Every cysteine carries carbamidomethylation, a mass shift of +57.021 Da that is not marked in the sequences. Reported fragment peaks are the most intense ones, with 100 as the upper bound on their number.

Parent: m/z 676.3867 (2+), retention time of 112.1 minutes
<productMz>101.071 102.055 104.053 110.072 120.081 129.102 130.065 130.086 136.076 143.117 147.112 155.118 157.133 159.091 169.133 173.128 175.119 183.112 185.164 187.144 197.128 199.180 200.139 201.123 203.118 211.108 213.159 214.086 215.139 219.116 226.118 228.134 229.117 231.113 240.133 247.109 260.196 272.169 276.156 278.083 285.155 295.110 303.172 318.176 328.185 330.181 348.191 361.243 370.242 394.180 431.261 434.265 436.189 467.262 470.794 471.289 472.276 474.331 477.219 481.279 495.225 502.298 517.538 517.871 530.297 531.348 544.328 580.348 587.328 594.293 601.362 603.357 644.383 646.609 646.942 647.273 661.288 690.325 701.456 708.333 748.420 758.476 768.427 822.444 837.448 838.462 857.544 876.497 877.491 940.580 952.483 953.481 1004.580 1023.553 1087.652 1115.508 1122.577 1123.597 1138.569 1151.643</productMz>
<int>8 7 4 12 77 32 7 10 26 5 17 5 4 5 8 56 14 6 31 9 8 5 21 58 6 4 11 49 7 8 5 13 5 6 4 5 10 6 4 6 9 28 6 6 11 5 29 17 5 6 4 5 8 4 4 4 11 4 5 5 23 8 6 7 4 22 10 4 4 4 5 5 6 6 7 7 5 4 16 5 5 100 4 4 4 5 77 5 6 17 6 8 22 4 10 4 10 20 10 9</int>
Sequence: SLFM[Oxidation]VGGIGLTLK [near certain, 99%]
Formula: C62H106N14O17S
Monoisotopic mass: 1350.7581 Da
Share of listed intensity explained: 59%
From protein: NAD-disulfide oxidoreductase (BATR1942_13880, A0ABM5M0M1)
Location: 388-400
Protein's organism: Bacillus atrophaeus
Observed mass: 1350.759 Da
Order taken from the database: S1-L2
Assigned peaks: 104.053 is imm(M) | 120.081 is imm(F) | 129.102 is y1-18 | 130.086 is y1-17 | 147.112 is y1 | 173.128 is a2 | 183.112 is b2-18 | 187.144 is internal LT-28 | 197.128 is internal LT-18 | 201.123 is b2 | 215.139 is internal LT | 219.116 is internal M[Oxidation]V-28 | 228.134 is internal GGI | 247.109 is internal M[Oxidation]V | 260.196 is y2 | 285.155 is internal GGIG | 295.110 is internal FM[Oxidation] | 330.181 is b3-18 | 348.191 is b3 | 361.243 is y3 | 394.180 is internal FM[Oxidation]V | 474.331 is y4 | 477.219 is b4-18 | 495.225 is b4 | 530.297 is b5-64 | 531.348 is y5 | 594.293 is b5 | 644.383 is precursor-64^2 | 690.325 is b7-18 | 701.456 is y7 | 708.333 is b7 | 758.476 is y8 | 857.544 is y9 | 940.580 is y10-64 | 1004.580 is y10 | 1087.652 is y11-64 | 1151.643 is y11

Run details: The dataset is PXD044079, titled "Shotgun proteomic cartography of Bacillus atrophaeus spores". Taxon: Bacillus atrophaeus ATCC 9372. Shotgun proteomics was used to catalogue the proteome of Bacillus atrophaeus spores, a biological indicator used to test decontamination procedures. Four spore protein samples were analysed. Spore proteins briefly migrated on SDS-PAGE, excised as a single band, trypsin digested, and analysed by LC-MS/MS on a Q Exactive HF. Sample conditions: strain: ATCC 9372; material: spores; extract: SDS-PAGE single band, trypsin digest. Peptides were produced with trypsin as the protease. Measurements were performed with Q Exactive HF as the instrument.